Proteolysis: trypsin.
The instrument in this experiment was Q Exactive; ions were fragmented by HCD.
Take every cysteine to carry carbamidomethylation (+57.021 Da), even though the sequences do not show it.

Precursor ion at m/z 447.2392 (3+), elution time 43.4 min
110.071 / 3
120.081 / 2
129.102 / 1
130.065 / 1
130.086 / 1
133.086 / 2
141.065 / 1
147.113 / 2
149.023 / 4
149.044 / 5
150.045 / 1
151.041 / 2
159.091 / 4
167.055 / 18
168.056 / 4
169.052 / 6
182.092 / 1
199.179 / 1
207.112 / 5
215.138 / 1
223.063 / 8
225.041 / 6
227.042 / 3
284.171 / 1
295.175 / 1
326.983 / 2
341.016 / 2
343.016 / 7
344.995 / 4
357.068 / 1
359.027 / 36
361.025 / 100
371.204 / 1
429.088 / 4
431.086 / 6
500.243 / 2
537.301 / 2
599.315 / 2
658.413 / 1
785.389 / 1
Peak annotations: y1 +K 147.113 | y2 +H 284.171 | y3 +S 371.204 | y4 +E 500.243 | y5 +V 599.315 | y6 +W 785.389 | y1-H2O 129.102 | y1-NH3 130.086 | b2-H2O 182.092 | b3-H2O 295.175 | b5-H2O 537.301 | H immonium 110.071 | W immonium 159.091
Match: QALLEWVESHK (0.90)
Elemental formula: C61H94N16O18
Calculated mass: 1338.6932 Da
Precursor mass error: +1.9 ppm
Explained intensity: 9%
Bond coverage: 6 of 10
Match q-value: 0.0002
Measured neutral mass: 1338.696 Da
Order taken from the database: Q1-E5